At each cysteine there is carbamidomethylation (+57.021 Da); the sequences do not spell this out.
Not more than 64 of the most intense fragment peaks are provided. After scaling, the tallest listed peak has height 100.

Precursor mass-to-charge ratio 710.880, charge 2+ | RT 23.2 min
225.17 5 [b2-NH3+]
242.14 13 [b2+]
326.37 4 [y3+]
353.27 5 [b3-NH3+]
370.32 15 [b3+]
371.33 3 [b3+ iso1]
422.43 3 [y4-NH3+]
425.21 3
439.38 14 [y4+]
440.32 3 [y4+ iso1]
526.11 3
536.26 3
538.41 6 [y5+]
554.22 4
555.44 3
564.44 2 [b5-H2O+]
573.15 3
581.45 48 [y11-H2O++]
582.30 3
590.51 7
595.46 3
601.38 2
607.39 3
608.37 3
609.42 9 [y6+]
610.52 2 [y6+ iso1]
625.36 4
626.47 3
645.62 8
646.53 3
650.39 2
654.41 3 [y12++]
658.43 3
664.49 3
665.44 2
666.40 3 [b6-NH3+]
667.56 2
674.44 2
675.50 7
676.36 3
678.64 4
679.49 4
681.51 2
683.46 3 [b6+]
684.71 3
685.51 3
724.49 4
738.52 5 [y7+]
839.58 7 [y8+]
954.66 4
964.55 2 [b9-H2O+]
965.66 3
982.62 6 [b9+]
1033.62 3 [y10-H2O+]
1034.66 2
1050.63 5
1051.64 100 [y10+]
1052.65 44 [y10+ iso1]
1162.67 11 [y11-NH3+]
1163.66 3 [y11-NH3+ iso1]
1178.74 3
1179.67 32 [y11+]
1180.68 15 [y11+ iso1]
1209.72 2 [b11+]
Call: LQQPDTEAVLNGK(+8) (prob. 99%)
Modified residues: a heavy SILAC label on K13
Calculated monoisotopic mass: 1419.7449 Da
Matched intensity: 76%
Bonds covered: 10 of 12
Neutral mass: 1419.745 Da

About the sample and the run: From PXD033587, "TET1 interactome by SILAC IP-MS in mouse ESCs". Sample source (organism): Mus musculus. For digestion, trypsin was used. MS2 spectra: CID, acquired on LTQ Orbitrap Velos. The fragment scans are low resolution (about ±0.5 m/z).